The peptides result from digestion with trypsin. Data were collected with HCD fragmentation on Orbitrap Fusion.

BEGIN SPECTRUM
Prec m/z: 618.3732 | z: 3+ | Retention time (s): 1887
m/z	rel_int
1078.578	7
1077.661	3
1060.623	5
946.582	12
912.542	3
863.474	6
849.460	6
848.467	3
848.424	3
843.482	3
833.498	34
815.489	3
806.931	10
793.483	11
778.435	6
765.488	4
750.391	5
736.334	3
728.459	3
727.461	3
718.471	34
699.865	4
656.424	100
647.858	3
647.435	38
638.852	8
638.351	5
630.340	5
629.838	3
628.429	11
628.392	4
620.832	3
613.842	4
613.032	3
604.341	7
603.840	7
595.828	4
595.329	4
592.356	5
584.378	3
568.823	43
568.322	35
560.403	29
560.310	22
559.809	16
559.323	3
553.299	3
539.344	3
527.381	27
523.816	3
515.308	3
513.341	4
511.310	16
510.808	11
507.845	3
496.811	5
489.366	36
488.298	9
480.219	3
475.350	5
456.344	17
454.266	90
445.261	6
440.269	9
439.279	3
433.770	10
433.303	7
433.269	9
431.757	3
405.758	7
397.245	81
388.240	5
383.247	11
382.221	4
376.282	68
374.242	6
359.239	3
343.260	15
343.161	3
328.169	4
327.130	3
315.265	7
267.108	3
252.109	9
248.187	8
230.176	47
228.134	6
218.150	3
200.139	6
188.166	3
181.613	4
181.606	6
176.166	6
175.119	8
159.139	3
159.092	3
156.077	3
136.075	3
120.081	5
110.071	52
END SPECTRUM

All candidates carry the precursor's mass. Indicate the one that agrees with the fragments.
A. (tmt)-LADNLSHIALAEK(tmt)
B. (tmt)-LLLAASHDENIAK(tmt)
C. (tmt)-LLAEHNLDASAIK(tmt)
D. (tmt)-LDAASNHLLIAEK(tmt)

C ((tmt)-LLAEHNLDASAIK(tmt)).

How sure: 99%
Fragment assignments:
* 110.07 = immonium H
* 200.14 = int. NL-CO
* 228.13 = int. NL
* 252.11 = int. HN
* 267.11 = int. EH
* 315.27 = a1
* 343.16 = int. NLD
* 343.26 = b1
* 376.28 = y1
* 388.24 = b5-H2O++
* 397.25 = b5++
* 445.26 = b6-H2O++
* 454.27 = b6++
* 456.34 = b2
* 489.37 = y2
* 510.81 = b7++
* 527.38 = b3
* 559.32 = b8-H2O++
* 559.81 = b8-NH3++
* 560.31 = b8-NH3++ M+1
* 560.40 = y3
* 568.32 = b8++
* 568.82 = b8++ M+1
* 595.33 = b9-NH3++
* 595.83 = b9-NH3++ M+1
* 603.84 = b9++
* 604.34 = b9++ M+1
* 628.43 = a4
* 638.35 = b10-H2O++
* 638.85 = b10-NH3++
* 647.44 = y4
* 656.42 = b4
* 718.47 = y5
* 765.49 = a5
* 793.48 = b5
* 815.49 = y6-H2O
* 833.50 = y6
* 946.58 = y7
* 1060.62 = y8